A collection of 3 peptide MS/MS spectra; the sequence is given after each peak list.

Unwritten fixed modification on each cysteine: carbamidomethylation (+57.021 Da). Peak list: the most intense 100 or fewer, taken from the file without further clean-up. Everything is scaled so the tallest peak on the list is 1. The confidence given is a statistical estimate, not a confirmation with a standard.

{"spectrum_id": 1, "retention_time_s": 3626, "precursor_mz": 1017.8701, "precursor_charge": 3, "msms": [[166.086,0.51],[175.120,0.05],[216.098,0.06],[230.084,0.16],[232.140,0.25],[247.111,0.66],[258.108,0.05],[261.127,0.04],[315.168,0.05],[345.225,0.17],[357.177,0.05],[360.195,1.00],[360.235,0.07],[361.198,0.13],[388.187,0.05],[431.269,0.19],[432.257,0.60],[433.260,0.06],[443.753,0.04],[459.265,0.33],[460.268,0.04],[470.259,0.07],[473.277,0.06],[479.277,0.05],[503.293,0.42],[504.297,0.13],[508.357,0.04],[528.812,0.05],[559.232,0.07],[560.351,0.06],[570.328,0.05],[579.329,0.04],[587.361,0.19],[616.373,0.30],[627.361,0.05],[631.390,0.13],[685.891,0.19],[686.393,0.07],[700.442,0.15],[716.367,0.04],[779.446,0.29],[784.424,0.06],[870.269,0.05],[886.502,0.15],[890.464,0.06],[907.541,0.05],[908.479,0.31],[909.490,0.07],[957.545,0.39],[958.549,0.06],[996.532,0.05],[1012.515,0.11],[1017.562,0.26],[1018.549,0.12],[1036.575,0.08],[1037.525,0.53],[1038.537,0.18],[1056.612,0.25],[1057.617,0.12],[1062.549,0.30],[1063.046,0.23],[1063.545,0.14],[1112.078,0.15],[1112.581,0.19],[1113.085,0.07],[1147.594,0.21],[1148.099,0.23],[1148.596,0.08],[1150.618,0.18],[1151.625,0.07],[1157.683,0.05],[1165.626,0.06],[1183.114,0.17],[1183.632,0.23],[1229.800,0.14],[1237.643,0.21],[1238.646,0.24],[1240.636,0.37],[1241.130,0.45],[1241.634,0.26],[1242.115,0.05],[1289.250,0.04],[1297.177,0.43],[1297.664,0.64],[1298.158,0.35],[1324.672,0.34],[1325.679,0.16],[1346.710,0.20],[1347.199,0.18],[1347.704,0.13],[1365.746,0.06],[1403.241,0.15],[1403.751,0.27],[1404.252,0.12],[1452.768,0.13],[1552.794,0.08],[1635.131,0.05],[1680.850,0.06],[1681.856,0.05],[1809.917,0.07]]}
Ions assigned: 175.120 (y1), 232.140 (y2), 345.225 (y3), 432.257 (y4), 503.293 (y5), 616.373 (y6), 779.446 (y7), 908.479 (y8), 1037.525 (y9), 1150.618 (y10), 1237.643 (y11), 1324.672 (y12), 1552.794 (y14), 587.361 (b5), 700.442 (b6), 886.502 (b8), 443.753 (b8++), 957.545 (b9), 479.277 (b9++), 1056.612 (b10), 528.812 (b10++), 579.329 (b11++), 685.891 (b13++), 890.464 (y8-H2O), 570.328 (b5-NH3), 627.361 (b12-H2O++), 996.532 (precursor-CH4SO+++), 216.098 (int(TN)), 247.111 (int(VM[+15.9949])), 258.108 (int(DAA)), 261.127 (int(M[+15.9949]L)), 315.168 (int(VTN)), 357.177 (int(DAAV)), 360.195 (int(VM[+15.9949]L)), 459.265 (int(VM[+15.9949]LV)), 473.277 (int(M[+15.9949]LVI)), 361.198 (int(VM[+15.9949]L) isotope), 433.260 (y4 isotope), 460.268 (int(VM[+15.9949]LV) isotope), 504.297 (y5 isotope), 686.393 (b13++ isotope), 909.490 (y8 isotope), 958.549 (b9 isotope), 1038.537 (y9 isotope), 1057.617 (b10 isotope), 1151.625 (y10 isotope), 1238.646 (y11 isotope), 1325.679 (y12 isotope)
Call: KVM[+15.9949]LVIDAAVTNVEDLSSLEEYLASLGR [90%]
Backbone bonds with an ion: 20 of 27; Measured neutral mass: 3050.588 Da

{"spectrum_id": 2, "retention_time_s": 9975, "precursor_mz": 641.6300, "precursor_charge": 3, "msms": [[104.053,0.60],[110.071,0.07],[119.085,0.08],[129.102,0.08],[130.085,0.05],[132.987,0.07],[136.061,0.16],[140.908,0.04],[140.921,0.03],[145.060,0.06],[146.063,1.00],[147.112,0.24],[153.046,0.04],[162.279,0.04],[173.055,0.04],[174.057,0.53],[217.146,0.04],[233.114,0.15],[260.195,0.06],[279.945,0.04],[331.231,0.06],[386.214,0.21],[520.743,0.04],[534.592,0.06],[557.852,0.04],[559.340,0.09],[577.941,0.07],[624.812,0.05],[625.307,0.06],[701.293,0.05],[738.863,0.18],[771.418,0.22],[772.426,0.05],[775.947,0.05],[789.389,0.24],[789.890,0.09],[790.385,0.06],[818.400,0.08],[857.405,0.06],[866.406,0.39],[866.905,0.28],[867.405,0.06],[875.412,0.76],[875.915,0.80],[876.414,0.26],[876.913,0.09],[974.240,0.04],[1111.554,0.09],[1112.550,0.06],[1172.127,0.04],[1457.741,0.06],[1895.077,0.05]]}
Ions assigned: 147.112 (y1), 260.195 (y2), 331.231 (y3), 559.340 (y5), 771.418 (y7), 386.214 (y7++), 1111.554 (y10), 624.812 (y11++), 738.863 (y13++), 789.389 (y14++), 129.102 (y1-H2O), 130.085 (y1-NH3), 866.406 (y16-NH3++), 104.053 (M immonium), 110.071 (H immonium), 772.426 (y7 isotope), 789.890 (y14++ isotope), 790.385 (y14++ 2nd isotope), 866.905 (y16-NH3++ isotope), 867.405 (y16-NH3++ 2nd isotope), 1112.550 (y10 isotope)
Call: [+43.0058]-MNGTLDHPDQPDLDAIK [99%]
Backbone bonds with an ion: 9 of 16; Species: Homo sapiens; Measured neutral mass: 1921.868 Da

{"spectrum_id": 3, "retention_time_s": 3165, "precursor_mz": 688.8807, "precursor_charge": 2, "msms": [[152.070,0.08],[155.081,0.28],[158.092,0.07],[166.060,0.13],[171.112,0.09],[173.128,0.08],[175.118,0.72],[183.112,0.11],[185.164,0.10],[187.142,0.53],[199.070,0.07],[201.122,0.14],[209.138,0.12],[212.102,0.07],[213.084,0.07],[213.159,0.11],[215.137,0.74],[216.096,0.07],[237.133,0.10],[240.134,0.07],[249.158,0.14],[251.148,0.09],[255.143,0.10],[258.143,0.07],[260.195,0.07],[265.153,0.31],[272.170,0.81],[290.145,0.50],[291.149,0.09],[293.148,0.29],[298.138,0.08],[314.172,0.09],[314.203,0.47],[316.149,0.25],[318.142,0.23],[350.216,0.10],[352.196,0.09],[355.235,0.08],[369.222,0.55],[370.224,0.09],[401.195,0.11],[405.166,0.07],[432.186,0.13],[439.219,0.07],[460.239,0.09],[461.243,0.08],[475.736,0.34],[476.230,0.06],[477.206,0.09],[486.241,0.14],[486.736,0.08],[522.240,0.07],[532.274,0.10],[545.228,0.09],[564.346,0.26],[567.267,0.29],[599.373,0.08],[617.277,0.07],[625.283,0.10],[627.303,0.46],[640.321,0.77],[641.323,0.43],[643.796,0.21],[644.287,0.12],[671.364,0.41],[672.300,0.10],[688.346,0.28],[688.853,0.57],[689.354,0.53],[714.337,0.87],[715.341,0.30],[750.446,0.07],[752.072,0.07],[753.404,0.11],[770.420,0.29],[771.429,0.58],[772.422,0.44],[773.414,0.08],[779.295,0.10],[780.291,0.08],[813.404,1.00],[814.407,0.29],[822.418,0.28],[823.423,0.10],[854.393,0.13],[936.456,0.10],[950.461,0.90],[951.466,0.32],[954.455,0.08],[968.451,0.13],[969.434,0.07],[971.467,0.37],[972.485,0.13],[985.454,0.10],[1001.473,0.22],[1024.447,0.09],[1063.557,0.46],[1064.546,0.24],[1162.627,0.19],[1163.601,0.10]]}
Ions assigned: 175.118 (y1), 272.170 (y2), 627.303 (y5), 714.337 (y6), 813.404 (y7), 950.461 (y8), 475.736 (y8++), 1063.557 (y9), 532.274 (y9++), 1162.627 (y10), 215.137 (b2), 314.203 (b3), 564.346 (b5), 750.446 (b7), 158.092 (y1-NH3), 255.143 (y2-NH3), 187.142 (a2), 185.164 (int(IV-CO)), 209.138 (int(HV-CO)), 213.159 (int(IV)), 237.133 (int(HV)), 251.148 (int(LH)), 350.216 (int(VLH)), 715.341 (y6 isotope), 814.407 (y7 isotope), 951.466 (y8 isotope)
Call: TIVLHVSPEEPR [99%]
Backbone bonds with an ion: 8 of 11; Species: Homo sapiens; Measured neutral mass: 1375.747 Da

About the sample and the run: Species of origin: Homo sapiens. Digest: trypsin. Fragmentation was carried out by HCD.